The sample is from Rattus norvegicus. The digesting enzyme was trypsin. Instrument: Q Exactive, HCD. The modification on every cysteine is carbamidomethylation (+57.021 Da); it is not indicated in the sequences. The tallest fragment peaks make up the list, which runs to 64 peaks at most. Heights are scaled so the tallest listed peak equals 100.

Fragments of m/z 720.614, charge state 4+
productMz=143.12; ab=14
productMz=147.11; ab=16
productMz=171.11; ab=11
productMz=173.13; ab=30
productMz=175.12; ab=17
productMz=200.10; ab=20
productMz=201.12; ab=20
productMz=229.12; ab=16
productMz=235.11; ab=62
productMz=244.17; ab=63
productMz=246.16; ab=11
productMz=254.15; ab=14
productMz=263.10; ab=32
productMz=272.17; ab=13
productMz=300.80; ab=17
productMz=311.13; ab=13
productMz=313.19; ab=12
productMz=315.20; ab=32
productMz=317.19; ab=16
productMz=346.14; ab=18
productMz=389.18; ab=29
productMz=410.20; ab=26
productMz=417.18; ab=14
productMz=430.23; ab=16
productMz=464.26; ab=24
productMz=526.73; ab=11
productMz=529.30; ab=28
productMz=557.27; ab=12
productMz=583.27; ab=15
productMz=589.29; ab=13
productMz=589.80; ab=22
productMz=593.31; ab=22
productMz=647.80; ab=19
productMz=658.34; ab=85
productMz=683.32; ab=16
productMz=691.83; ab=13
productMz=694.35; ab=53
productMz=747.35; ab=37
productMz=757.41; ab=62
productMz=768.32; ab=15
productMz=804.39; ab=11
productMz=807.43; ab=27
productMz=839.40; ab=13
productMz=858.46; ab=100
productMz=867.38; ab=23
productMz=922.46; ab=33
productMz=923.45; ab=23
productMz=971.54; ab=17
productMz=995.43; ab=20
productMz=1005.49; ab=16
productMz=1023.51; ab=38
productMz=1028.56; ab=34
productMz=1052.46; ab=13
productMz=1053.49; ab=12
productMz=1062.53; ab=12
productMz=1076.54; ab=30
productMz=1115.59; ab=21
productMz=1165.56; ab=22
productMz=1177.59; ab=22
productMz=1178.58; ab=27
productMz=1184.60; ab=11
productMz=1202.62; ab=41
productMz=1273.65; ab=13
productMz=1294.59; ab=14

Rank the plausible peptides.
KN(deam)HEEEVQGLEAQIASSGLTVEVDAPK (high)

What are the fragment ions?
mz,ion
143.12,int(GL-CO)
147.11,y1
171.11,int(GL)
173.13,int(TV-CO)
200.10,int(AQ)
201.12,int(TV)
229.12,int(EV)
244.17,y2
311.13,b5-H2O^2
313.19,int(AQI)
315.20,y3
389.18,b10^3
430.23,y4
526.73,b9^2
529.30,y5
583.27,b10^2
593.31,y12-NH3^2
647.80,b11^2
658.34,y6
683.32,b12^2
747.35,b13^2
757.41,y7
768.32,b6
839.40,b15^2
858.46,y8
867.38,b7
971.54,y9
995.43,b8
1028.56,y10
1052.46,b9
1053.49,b20-NH3^2
1115.59,y11
1165.56,b10
1184.60,y12-H2O
1202.62,y12
1273.65,y13
1294.59,b11

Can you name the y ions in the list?
y1, y2, y3, y4, y5, y6, y7, y8, y9, y10, y11, y12 and y13.

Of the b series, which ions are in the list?
b6, b7, b8, b9, b10, b11, b12, b13 and b15.